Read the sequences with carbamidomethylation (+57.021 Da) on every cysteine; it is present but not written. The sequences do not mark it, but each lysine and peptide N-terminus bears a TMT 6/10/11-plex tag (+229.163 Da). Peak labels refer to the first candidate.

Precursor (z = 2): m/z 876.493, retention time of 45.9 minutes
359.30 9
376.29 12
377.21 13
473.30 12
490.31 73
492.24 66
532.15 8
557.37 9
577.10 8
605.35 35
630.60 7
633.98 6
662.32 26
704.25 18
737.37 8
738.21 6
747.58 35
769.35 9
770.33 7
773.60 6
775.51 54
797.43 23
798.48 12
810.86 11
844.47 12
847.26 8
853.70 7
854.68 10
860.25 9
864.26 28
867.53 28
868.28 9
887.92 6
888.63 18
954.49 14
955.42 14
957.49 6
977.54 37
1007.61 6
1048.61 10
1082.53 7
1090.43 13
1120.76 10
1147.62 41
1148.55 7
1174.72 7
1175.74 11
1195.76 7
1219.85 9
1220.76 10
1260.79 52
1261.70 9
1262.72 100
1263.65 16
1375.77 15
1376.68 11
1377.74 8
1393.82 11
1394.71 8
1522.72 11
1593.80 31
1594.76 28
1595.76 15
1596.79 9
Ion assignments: 359.30 = y1-17, 376.29 = y1, 377.21 = b1, 473.30 = y2-17, 490.31 = y2, 492.24 = b2, 605.35 = y3 or b3, 662.32 = b4, 775.51 = b5, 867.53 = parent-18^2, 888.63 = b6, 977.54 = y6, 1048.61 = b7, 1147.62 = y8, 1148.55 = y8+i, 1260.79 = y9, 1261.70 = y9+i, 1262.72 = b9, 1263.65 = b9+i, 1375.77 = y10
Interpretation: FDLGIICVDNK [almost certain, 99%]
Modified residues: only the fixed ones
Calculated monoisotopic mass: 1750.9693 Da
Explained intensity: 55%
Backbone bonds with an ion: 9 of 10
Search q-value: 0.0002

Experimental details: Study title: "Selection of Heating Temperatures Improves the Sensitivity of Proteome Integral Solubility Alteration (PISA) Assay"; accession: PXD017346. Source species: Homo sapiens. Proteins were digested with trypsin. MS instrument: Orbitrap Fusion | fragmentation: CID. Fragments were measured at unit resolution, so match them within 0.5 m/z.